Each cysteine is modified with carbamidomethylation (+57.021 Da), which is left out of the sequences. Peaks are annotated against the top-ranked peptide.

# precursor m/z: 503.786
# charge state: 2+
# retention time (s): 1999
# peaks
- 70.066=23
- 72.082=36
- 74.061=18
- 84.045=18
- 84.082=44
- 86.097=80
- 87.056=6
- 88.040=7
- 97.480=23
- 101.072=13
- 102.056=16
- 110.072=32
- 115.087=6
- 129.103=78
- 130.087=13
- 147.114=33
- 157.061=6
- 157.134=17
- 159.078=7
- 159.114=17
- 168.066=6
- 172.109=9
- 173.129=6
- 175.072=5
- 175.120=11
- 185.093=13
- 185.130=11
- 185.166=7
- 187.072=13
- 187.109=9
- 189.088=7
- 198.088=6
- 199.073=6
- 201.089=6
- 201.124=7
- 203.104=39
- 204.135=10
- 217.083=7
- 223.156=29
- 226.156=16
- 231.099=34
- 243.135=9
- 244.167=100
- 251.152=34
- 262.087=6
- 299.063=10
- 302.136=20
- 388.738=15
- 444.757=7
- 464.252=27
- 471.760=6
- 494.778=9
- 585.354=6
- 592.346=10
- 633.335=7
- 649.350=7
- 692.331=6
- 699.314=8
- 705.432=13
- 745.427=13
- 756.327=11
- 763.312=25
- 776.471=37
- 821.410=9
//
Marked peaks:
y1 +K 147.114
y2 +G 204.135
y4 +PY 464.252
y5 +K 592.346
y6 +L 705.432
y7 +A 776.471
y7^2+ 388.738
b2 +TE 231.099
b3 +A 302.136
y1-H2O 129.103
y1-NH3 130.087
y2-NH3 187.109
a1 74.061
a2 203.104
precursor-H2O^2+ 494.778
imm. P 70.066
imm. E-H2O 84.045
imm. K-NH3 84.082
imm. L/I 86.097
imm. E 102.056
Proposed peptides:
  TEALKPYGK [almost certain, 99%]
Mods: none | Chemical formula: C46H75N11O14 | Theoretical neutral mass: 1005.5495 Da | Backbone bonds with an ion: 6 of 8 | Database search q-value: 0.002 | Termini: one end was not made by the enzyme | Residues the ladder does not order: T1-E2, P6-Y7

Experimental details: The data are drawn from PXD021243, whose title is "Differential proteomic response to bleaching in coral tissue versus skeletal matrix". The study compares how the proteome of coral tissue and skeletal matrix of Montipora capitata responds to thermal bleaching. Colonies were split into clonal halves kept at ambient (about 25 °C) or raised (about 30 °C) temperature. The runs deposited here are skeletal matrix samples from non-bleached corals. Conditions of this sample: organism: Montipora capitata; material: skeletal matrix; treatment: non-bleached. Proteins were digested with trypsin. Spectra were acquired by HCD fragmentation; the instrument was Q Exactive.